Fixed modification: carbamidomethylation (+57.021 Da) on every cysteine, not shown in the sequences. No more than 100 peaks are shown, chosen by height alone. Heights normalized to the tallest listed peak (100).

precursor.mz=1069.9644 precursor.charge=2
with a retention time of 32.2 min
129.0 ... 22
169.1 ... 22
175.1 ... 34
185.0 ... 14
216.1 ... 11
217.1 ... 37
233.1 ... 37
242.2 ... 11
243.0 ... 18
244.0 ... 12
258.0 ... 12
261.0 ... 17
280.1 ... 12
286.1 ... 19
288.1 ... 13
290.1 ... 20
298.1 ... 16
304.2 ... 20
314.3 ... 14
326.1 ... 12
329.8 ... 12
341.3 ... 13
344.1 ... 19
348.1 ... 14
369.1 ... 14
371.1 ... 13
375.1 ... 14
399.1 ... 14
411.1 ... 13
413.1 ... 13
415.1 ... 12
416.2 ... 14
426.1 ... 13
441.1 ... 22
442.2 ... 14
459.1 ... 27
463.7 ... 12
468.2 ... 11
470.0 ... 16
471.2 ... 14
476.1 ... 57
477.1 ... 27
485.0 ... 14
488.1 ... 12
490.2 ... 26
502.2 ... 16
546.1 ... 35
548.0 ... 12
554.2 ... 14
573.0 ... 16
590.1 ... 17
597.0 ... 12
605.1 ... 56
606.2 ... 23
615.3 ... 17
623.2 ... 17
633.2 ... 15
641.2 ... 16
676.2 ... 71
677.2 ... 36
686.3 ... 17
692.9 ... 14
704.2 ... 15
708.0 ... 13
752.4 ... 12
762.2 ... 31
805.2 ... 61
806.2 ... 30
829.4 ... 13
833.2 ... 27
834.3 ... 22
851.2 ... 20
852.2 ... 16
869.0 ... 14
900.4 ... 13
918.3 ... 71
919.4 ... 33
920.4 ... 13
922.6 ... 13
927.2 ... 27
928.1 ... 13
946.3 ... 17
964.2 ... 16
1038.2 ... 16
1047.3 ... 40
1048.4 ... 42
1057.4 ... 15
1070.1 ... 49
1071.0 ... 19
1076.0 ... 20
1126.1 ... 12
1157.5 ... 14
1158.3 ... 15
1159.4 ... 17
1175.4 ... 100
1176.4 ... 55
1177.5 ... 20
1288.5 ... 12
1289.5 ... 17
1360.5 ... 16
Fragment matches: 175.1 -> y1; 233.1 -> a2; 243.0 -> b2-18; 261.0 -> b2; 290.1 -> y2; 344.1 -> b3-18; 459.1 -> b4-18 or y3-17; 476.1 -> y3; 477.1 -> b4; 546.1 -> b5-18; 605.1 -> y4; 606.2 -> y4 13C; 633.2 -> b6-18; 676.2 -> y5; 677.2 -> y5 13C; 762.2 -> b7-18; 805.2 -> y6; 806.2 -> y6 13C; 833.2 -> b8-18; 851.2 -> b8; 918.3 -> y7; 919.4 -> y7 13C; 946.3 -> b9-18; 964.2 -> b9; 1047.3 -> y8; 1175.4 -> y9; 1176.4 -> y9 13C; 1288.5 -> y10
Rank 1: EMTDSSEAIQELEAEWDR
ID confidence: 99%
Alternative assignments: nothing close
Calculated mass: 2137.9110 Da
Explained intensity: 46%
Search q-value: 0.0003
Observed mass: 2137.914 Da

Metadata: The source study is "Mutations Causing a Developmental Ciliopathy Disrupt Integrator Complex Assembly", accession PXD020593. Species in the dataset: Drosophila melanogaster and Homo sapiens. The sample was digested using trypsin. Acquired on Orbitrap Fusion. Fragment tolerance: 0.5 m/z.